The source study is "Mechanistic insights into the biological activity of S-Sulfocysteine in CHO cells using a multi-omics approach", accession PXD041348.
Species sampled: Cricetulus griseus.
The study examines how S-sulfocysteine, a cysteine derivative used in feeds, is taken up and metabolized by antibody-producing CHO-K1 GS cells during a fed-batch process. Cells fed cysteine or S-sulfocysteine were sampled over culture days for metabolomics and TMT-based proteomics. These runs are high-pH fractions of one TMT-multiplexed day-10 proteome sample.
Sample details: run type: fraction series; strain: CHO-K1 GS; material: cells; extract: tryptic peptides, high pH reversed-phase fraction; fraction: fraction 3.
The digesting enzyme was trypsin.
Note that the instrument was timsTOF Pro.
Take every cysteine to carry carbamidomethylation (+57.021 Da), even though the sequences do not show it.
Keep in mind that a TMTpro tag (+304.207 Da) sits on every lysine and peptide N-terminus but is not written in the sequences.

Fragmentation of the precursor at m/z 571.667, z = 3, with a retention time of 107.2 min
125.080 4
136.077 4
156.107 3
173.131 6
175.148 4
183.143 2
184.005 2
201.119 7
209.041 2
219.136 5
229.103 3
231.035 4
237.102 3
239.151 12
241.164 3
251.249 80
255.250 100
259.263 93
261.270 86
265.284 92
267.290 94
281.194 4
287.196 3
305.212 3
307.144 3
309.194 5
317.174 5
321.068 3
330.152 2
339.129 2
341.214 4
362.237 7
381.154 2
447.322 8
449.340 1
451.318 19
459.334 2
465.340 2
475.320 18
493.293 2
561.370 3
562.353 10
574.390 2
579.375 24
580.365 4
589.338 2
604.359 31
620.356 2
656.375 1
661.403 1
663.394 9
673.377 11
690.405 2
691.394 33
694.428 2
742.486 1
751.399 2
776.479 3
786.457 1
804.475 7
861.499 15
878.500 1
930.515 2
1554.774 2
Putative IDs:
* GLESLGCIQK (secure, 99%)
Molecular formula: C62[13C]14H131N15[15N]4O22S; Calculated monoisotopic mass: 1711.9788 Da; Bond coverage: 8 of 9; Order not fixed by the main ion series: C7-I8
Labelled peaks: 305.212: cleaved tag, 362.237: b1, 447.322: a2, 451.318: y1, 475.320: b2, 561.370: y2-H2O, 562.353: y2-NH3, 579.375: y2, 604.359: b3, 663.394: a4, 673.377: b4-H2O, 691.394: b4, 776.479: a5, 786.457: b5-H2O, 804.475: b5, 861.499: b6